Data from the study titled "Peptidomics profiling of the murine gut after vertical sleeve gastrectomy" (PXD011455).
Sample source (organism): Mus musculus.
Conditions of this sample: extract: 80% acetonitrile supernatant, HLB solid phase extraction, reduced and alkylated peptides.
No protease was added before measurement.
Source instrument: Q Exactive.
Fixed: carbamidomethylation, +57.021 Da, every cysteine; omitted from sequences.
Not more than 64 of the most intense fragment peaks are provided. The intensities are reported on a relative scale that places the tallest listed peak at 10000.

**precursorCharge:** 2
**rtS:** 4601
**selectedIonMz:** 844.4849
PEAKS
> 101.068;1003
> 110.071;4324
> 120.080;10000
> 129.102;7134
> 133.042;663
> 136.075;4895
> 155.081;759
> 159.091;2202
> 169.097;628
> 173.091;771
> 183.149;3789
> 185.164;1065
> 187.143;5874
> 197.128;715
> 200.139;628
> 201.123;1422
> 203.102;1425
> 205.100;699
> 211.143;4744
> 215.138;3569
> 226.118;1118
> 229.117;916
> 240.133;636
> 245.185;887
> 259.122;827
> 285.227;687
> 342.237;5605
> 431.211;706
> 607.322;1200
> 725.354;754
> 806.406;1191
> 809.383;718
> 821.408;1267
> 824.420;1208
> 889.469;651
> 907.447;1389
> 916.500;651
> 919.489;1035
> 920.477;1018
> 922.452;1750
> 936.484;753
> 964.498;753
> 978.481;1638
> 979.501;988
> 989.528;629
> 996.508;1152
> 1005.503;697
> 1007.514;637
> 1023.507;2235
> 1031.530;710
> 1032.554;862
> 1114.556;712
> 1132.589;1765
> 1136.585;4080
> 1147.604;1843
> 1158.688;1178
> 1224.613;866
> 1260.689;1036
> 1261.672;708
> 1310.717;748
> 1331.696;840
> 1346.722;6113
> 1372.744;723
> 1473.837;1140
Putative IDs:
#1 TLTDVENLHLPLPLL - 99%
Formula: C78H130N18O23
Error: -0.2 ppm
Explained intensity: 33%
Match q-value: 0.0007
Neutral mass: 1686.955 Da
Residues whose order the peaks leave open: T1-L2, T3-D4, E6-H9, P11-L12
Marked peaks: y2 = 245.185, y3 = 342.237, y10 = 1158.688, y13 = 1473.837, b2 = 215.138, b4 = 431.211, b9 = 1023.507, b10 = 1136.585, b12 = 1346.722, b2-H2O = 197.128, b9-H2O = 1005.503, a2 = 187.143, immonium H = 110.071